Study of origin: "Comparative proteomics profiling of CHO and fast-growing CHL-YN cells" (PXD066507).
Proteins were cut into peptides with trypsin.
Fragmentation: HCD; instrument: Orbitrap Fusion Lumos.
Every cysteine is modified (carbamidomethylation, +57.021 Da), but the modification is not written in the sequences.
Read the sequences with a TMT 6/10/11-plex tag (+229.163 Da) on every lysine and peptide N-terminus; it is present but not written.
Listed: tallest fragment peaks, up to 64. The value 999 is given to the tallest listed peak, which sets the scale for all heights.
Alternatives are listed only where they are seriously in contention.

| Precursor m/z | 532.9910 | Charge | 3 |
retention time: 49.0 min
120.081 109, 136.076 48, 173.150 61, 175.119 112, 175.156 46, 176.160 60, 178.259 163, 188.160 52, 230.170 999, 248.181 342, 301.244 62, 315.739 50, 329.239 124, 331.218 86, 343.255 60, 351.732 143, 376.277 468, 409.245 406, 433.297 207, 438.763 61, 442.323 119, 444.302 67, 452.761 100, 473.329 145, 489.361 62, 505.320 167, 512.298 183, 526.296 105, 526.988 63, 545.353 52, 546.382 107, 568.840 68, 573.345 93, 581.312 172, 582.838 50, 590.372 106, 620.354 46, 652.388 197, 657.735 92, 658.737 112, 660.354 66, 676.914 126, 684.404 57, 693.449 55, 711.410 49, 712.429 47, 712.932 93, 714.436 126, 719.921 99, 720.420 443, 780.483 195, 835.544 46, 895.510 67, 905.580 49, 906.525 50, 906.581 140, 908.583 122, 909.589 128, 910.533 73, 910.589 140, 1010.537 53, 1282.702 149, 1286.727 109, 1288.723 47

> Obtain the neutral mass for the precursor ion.
1595.951 Da, which is the difference m/z − 1.00728 multiplied by 3.

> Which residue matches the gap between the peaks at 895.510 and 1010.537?
The spacing of 115.027 matches aspartate (D), whose residue mass is 115.027.

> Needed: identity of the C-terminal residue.
The residue is lysine (K).

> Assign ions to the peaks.
120.081 [imm F]; 230.170 [tag ion]; 351.732 [b2²⁺]; 376.277 [y1]; 409.245 [b3²⁺]; 433.297 [y2]; 452.761 [b4²⁺]; 526.296 [b5²⁺]; 526.988 [prec-H2O³⁺]; 546.382 [y3]; 582.838 [b6²⁺]; 693.449 [y4]; 780.483 [y5]; 895.510 [y6]; 1010.537 [y7]

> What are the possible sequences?
KDDSFLGK
Confidence in the match: 0.99

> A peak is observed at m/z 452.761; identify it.
At m/z 452.761 the ion is b4²⁺, which denotes the first 4 residues (KDDS), charge 2+.

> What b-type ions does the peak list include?
b2, b3, b4, b5 and b6.

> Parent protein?
Alpha-parvin isoform X1 (Parva, A0A8C2QGY3), residues 25 to 32.

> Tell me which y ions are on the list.
y1, y2, y3, y4, y5, y6 and y7.